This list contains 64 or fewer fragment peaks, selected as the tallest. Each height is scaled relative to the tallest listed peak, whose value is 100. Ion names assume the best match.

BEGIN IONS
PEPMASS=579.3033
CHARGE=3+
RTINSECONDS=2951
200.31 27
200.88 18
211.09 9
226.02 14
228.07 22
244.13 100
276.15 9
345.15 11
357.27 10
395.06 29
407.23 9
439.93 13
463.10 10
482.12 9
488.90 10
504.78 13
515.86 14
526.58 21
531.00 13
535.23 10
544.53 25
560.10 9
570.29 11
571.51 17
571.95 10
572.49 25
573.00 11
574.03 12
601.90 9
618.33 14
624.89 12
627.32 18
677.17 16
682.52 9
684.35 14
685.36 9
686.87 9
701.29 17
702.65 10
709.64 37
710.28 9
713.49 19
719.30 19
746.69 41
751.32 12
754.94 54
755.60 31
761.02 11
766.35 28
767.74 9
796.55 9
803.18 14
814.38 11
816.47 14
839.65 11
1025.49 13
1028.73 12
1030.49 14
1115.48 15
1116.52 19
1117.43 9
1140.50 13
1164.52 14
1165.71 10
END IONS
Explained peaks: 244.13 [y2], 754.94 [y14++], 746.69 [b14++], 228.07 [b2], 719.30 [y13++], 627.32 [y11++], 701.29 [y6], 1115.48 [y10], 1164.52 [b11], 684.35 [y6-NH3], 345.15 [y3], 814.38 [y7], 1165.71 [b11 isotope], 211.09 [b2-NH3]
Possible identities:
- NLAGQHSDVLENLTPK | 99%
Modified residues: none | Theoretical neutral mass: 1734.8901 Da | Precursor error: -1.1 ppm | Intensity explained: 33% | Precursor neutral mass: 1734.888 Da

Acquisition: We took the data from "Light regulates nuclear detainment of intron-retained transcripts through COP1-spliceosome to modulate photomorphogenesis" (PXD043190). The sample is from Arabidopsis thaliana. Sample details: genotype: DCS5 overexpression (YFP tag); treatment: immunoprecipitation bait DCS5 (YFP tag). The peptides result from digestion with trypsin. Precursors were fragmented using HCD; instrument: Orbitrap Fusion. MS2 resolution: low (0.5 m/z tolerance).